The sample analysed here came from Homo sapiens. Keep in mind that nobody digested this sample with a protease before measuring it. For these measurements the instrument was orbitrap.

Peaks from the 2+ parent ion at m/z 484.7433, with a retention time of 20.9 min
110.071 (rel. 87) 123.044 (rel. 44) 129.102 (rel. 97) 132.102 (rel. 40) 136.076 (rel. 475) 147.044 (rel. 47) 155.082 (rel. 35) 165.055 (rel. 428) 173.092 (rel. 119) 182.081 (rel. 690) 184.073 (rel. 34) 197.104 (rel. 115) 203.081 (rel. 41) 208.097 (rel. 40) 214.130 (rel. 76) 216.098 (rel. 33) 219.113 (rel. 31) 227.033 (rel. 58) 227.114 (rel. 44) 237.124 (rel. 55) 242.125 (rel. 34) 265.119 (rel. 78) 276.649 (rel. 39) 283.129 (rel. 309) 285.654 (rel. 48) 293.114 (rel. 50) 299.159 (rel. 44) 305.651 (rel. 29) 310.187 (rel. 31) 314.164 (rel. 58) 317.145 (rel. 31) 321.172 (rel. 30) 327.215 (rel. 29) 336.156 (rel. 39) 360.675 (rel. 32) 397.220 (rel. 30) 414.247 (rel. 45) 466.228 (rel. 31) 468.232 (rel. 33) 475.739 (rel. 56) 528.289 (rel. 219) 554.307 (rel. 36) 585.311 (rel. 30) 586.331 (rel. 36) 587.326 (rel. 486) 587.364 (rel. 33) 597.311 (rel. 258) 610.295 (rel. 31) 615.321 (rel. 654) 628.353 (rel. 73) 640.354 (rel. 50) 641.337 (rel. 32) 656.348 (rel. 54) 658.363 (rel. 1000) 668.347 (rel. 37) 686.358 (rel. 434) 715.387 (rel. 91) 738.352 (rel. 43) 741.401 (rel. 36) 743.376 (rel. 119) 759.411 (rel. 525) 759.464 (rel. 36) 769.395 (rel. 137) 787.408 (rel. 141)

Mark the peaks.
y1+ +Y	182.081
y2+ +T	283.129
b2+ +GR	214.130
b3+ +I	327.215
b4+ +S	414.247
b5+ +N	528.289
b6+ +S	615.321
b7+ +A	686.358
b8+ +T	787.408
y2-H2O+	265.119
y3-H2O+	336.156
b2-NH3+	197.104
b3-NH3+	310.187
b4-NH3+	397.220
b6-H2O+	597.311
b6-H2O++	299.159
b7-H2O+	668.347
b8-H2O+	769.395
a6+	587.326
a7+	658.363
a8+	759.411
parent-H2O++	475.739
AT-H2O internal	155.082
AT internal	173.092
Y immonium	136.076

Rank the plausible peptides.
GRISNSATY, probability 99%

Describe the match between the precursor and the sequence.
The expected m/z is 484.7434, making the error -0.3 ppm.

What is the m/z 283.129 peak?
The peak at m/z 283.129 comes from y2+, that is, the last 2 residues (TY), charge 1+.

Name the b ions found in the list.
b2, b3, b4, b5, b6, b7 and b8.

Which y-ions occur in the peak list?
y1 and y2.